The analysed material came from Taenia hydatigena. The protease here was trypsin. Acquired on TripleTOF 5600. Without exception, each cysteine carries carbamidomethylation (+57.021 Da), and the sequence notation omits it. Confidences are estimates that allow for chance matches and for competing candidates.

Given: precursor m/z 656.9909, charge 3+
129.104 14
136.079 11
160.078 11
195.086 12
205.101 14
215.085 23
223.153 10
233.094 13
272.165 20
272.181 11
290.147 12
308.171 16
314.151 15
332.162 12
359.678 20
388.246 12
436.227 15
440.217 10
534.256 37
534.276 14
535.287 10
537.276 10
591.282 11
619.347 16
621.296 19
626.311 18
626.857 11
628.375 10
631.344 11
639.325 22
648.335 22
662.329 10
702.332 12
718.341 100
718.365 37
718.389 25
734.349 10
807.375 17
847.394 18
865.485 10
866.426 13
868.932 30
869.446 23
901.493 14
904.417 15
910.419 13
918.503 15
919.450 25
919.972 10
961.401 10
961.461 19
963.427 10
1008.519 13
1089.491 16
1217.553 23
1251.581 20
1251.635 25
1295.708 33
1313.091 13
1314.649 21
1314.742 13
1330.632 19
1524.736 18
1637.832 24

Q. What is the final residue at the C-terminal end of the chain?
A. Arginine, R.

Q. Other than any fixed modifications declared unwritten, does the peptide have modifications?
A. Modifications to report: none.

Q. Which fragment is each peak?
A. {"195.086": "internal GH", "205.101": "a2", "215.085": "b2-18", "233.094": "b2", "290.147": "y2", "308.171": "internal LGH", "314.151": "b3-18", "332.162": "b3", "359.678": "y6^2", "436.227": "internal GHIQ", "534.276": "y4", "621.296": "y5", "626.311": "b12^2", "639.325": "b6", "718.341": "y6", "718.365": "b14^2", "734.349": "y13^2", "847.394": "y7", "868.932": "y16^2", "904.417": "y8", "919.450": "y17^2", "1008.519": "b9", "1089.491": "y10", "1217.553": "y11", "1251.635": "b12", "1330.632": "y12", "1524.736": "y14", "1637.832": "y15"}

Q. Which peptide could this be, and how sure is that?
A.
* MTVLGHIQQGGEPSPFDR: very high, 99%